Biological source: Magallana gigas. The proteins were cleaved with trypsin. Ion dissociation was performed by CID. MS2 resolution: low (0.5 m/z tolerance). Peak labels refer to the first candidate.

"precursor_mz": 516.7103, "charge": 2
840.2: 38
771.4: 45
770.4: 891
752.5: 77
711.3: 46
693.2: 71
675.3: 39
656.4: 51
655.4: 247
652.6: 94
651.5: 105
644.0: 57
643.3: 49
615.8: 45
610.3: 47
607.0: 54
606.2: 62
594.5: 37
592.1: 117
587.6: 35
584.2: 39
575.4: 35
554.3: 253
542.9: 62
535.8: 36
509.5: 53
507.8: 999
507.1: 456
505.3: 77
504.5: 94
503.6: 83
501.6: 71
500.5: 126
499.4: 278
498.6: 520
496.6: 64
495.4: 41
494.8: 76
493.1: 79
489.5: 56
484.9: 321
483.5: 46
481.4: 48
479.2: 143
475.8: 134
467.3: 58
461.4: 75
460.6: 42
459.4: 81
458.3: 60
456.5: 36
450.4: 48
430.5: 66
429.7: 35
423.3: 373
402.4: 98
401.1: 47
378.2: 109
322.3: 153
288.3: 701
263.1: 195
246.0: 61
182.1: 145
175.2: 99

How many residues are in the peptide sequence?
It has 8 residues.

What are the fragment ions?
y1 +R: 175.2
y2 +F: 322.3
y3 +T: 423.3
y4 +M: 554.3
y5 +T: 655.4
y6 +D: 770.4
y7++ +M[Oxidation]: 459.4
b2 +DM[Oxidation]: 263.1
b3 +D: 378.2
b4 +T: 479.2
b5 +M: 610.3
b6 +T: 711.3
y6-H2O: 752.5
b6-H2O: 693.2
prec-H2O++: 507.8
y5 M+1: 656.4
y6 M+1: 771.4

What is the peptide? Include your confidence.
DM[Oxidation]DTMTFR
Confidence: 0.99
Other candidates: nothing close

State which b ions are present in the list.
b2, b3, b4, b5 and b6.